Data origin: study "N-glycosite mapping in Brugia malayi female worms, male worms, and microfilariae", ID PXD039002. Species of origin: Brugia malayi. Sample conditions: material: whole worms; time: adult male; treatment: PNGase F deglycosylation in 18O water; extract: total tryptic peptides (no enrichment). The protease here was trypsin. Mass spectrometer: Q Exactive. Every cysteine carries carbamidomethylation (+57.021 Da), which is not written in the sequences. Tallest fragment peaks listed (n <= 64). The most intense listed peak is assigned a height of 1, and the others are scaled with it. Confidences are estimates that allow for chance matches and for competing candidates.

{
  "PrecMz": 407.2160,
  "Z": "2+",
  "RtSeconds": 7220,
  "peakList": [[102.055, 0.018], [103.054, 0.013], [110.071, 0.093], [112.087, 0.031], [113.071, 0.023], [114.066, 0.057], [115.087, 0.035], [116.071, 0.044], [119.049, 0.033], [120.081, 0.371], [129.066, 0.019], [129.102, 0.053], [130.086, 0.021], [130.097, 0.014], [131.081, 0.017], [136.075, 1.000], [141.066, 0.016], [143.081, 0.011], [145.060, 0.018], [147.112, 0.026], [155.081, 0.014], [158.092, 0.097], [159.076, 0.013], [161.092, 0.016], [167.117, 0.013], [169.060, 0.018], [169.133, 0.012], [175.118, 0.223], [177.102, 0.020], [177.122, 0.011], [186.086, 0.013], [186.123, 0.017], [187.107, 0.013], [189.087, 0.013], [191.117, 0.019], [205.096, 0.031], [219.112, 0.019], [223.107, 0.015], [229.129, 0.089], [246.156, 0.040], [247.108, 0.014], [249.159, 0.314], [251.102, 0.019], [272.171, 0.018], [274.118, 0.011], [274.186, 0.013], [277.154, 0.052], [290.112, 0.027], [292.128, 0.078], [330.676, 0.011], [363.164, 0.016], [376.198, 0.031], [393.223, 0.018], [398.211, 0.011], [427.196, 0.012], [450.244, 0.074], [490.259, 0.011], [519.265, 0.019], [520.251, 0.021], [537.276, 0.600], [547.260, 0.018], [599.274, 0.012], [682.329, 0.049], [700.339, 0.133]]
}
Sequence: LYSGFAR
Certainty: 0.99
Other possibilities: none found
Mods: none
Molecular formula: C38H56N10O10
Calculated mass: 812.4181 Da
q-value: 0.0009
Taxon: Brugia malayi
Marked peaks:
| m/z | ion |
|---|---|
| 175.118 | y(1) |
| 246.156 | y(2) |
| 393.223 | y(3) |
| 450.244 | y(4) |
| 537.276 | y(5) |
| 700.339 | y(6) |
| 277.154 | b(2) |
| 158.092 | y(1)-NH3 |
| 229.129 | y(2)-NH3 |
| 376.198 | y(3)-NH3 |
| 519.265 | y(5)-H2O |
| 520.251 | y(5)-NH3 |
| 682.329 | y(6)-H2O |
| 249.159 | a(2) |
| 398.211 | precursor-H2O^2 |
| 145.060 | internal SG |
| 177.102 | internal GF-CO |
| 191.117 | internal FA-CO |
| 205.096 | internal GF |
| 219.112 | internal FA |
| 223.107 | internal YS-CO |
| 251.102 | internal YS |
| 274.118 | internal SGF-H2O |
| 292.128 | internal SGF |
| 363.164 | internal SGFA |
| 112.087 | imm. R-NH3 |
| 120.081 | imm. F |
| 136.075 | imm. Y |